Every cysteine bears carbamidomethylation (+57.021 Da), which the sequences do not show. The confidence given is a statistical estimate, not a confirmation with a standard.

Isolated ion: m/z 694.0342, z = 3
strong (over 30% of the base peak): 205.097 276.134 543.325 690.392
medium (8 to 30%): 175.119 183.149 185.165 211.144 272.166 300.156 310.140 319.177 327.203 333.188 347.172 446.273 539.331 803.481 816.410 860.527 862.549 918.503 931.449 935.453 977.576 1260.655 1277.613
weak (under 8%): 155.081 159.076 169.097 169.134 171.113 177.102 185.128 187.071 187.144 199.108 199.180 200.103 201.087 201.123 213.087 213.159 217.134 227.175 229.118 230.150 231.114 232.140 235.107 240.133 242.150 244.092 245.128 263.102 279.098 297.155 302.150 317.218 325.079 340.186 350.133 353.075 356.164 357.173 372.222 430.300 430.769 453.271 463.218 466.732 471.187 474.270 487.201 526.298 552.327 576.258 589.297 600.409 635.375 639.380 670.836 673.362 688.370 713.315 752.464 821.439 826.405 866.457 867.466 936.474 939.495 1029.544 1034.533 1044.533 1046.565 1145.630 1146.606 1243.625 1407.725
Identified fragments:
m/z 543.325: y5
m/z 276.134: b3
m/z 205.097: b2
m/z 690.392: y6
m/z 918.503: y8
m/z 272.166: y5 2+
m/z 347.172: b4
m/z 183.149: internal PL-CO
m/z 333.188: y3
m/z 803.481: y7
m/z 175.119: y1
m/z 446.273: y4
m/z 319.177: a4
m/z 211.144: internal PL
m/z 327.203: internal PTK
m/z 1260.655: y11
m/z 935.453: b9
m/z 1277.613: b12
m/z 177.102: a2
m/z 201.123: internal DL-CO
m/z 688.370: internal PTKFDV
m/z 1046.565: y9
m/z 171.113: internal PT-CO
m/z 867.466: y15 2+
m/z 229.118: internal DL
m/z 199.108: internal PT
m/z 1407.725: y12
m/z 1145.630: y10
m/z 200.103: internal GAA
m/z 589.297: internal PTKFD
m/z 244.092: internal QD
m/z 1034.533: b10
m/z 673.362: b7
m/z 159.076: internal TG
m/z 235.107: internal FD-CO
m/z 526.298: y5-NH3
m/z 169.097: internal AP
m/z 217.134: internal FP-CO
m/z 263.102: internal FD
m/z 240.133: internal AAP
m/z 297.155: internal GAAP
m/z 1029.544: y9-NH3
m/z 474.270: internal PTKF
m/z 1243.625: y11-NH3
m/z 230.150: internal TK
m/z 245.128: internal FP
m/z 232.140: y2
Putative peptide: FGAAPTKFDVQDLFPLTGR (prob. 0.99)
Mods: none
Elemental formula: C97H146N24O27
Error: +0.9 ppm
Share of listed intensity explained: 62%
Cleavages seen: 15 of 18
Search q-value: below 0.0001
Measured neutral mass: 2079.081 Da
Order not shown by the fragments: F1-G2, P5-K7
Further peaks fit a co-eluting peptide: ADIDYALAEASTPYGIIGIK, 3+, precursor 694.37. Ions: b2 187.071, b3 300.156, y3 317.218, y4 430.300, y6 600.409, y8 860.527

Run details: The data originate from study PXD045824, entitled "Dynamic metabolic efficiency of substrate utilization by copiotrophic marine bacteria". Organisms in this study: Alteromonas macleodii and Ruegeria pomeroyi DSS-3. Experimental condition: strain: DSS-3; material: cells; medium: acetate. The enzyme used for digestion was trypsin. The spectra were recorded on Orbitrap Fusion.